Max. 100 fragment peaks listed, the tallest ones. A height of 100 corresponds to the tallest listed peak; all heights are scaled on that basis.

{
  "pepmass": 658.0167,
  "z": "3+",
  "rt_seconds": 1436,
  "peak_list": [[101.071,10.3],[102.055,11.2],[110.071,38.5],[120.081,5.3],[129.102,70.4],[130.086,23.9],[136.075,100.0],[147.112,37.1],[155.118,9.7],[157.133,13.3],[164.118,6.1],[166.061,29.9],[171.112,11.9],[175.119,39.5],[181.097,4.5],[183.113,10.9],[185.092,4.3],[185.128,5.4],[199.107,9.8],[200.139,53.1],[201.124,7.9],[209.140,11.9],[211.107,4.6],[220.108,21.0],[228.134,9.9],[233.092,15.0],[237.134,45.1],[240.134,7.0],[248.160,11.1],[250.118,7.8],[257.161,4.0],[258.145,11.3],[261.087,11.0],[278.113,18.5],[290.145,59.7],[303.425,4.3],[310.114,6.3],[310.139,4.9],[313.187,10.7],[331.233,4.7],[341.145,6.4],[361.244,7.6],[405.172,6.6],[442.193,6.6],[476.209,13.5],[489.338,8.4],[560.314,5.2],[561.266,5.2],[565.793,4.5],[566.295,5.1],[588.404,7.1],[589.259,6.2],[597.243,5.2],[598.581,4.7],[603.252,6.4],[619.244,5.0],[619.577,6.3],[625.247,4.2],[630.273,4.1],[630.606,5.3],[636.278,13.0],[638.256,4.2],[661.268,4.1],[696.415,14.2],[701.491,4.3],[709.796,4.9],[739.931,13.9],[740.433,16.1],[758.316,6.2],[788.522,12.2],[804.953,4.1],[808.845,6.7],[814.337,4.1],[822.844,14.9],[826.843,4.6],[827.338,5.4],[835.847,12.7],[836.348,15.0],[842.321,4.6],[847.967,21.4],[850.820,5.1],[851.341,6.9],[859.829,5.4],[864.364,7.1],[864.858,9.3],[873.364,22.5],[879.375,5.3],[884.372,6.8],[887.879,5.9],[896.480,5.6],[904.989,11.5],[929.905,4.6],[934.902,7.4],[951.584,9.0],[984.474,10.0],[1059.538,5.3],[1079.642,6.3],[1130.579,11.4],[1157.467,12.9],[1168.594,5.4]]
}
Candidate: YNSESPSKQYSLVKITK
ID confidence: 99%
Other possibilities: none
Calculated mass: 1971.0313 Da
Share of listed intensity explained: 37%
Backbone bonds with an ion: 13 of 16
Peak identities:
147.112  y1
248.160  y2
361.244  y3
489.338  y4
588.404  y5
701.491  y6
788.522  y7
951.584  y8
1079.642  y9
696.415  y12(2+)
739.931  y13(2+)
847.967  y15(2+)
904.989  y16(2+)
278.113  b2
636.278  b11(2+)
129.102  y1-H2O
130.086  y1-NH3
896.480  y16-NH3(2+)
261.087  b2-NH3
250.118  a2
313.187  internal PSK
101.071  immonium Q
102.055  immonium E
136.075  immonium Y
740.433  y13(2+) 13C

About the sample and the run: Digested with trypsin. The data come from Q Exactive HF-X.